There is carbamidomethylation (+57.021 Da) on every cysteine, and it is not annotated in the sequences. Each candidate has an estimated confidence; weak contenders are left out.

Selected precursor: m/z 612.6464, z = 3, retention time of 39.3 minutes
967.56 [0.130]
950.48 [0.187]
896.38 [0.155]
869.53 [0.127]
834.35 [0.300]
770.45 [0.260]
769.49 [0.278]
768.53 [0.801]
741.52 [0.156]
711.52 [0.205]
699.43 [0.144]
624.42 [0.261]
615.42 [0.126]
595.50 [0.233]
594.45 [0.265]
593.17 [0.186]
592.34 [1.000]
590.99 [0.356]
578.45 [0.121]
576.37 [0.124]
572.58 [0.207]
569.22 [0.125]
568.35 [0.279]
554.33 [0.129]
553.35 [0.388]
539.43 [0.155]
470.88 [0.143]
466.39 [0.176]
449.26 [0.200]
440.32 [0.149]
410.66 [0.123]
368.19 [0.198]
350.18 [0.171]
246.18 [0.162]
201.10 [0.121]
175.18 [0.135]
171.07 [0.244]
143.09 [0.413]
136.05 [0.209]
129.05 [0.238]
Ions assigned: 175.18 y1, 466.39 y4, 553.35 y5, 624.42 y6, 711.52 y7, 768.53 y8, 896.38 y9, 967.56 y10, 171.07 b2, 741.52 b7, 869.53 b8, 470.88 b9++, 950.48 y10-NH3, 539.43 y11-H2O++, 143.09 a2, 554.33 y5 iso1, 769.49 y8 iso1
Possible identities:
1. GLAEKELQAQGSASGFSR, 0.99
Elemental formula: C77H126N24O28
Calculated mass: 1834.9173 Da
Error: +0.0 ppm
Matched intensity: 44%
Protein's organism: Toxoplasma gondii

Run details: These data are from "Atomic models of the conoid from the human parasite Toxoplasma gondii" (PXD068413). In terms of species, the sample is from Toxoplasma gondii. The proteins underwent trypsin digestion. The mass spectrometer used for acquisition was Orbitrap Eclipse. The fragment scans are low resolution (about ±0.5 m/z).